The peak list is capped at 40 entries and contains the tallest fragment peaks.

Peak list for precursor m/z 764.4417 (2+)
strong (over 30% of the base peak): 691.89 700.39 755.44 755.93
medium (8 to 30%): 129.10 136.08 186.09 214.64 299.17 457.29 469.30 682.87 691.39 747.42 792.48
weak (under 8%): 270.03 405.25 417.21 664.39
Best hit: QGLYEKPVRPGRK
Probability correct: 99%
Other possibilities: none
PTMs: none
Monoisotopic mass: 1526.8681 Da
Error: +0.5 ppm
From protein: 40S ribosomal protein S24 (DPMN_024520, A0A9D4RCD6)
Species: Dreissena polymorpha
Fragment assignments: y4+ = 457.29 | y7++ = 405.25 | y8++ = 469.30 | b2+ = 186.09 | b3+ = 299.17 | b12++ = 691.39 | y1-H2O+ = 129.10 | y7-NH3+ = 792.48 | y12-NH3++ = 691.89 | b12-NH3++ = 682.87 | prec-H2O++ = 755.44 | prec-NH3++ = 755.93 | immonium Y = 136.08

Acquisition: Species of origin: Dreissena polymorpha. Proteins were subjected to digestion with trypsin. Instrument for these spectra: Q Exactive HF.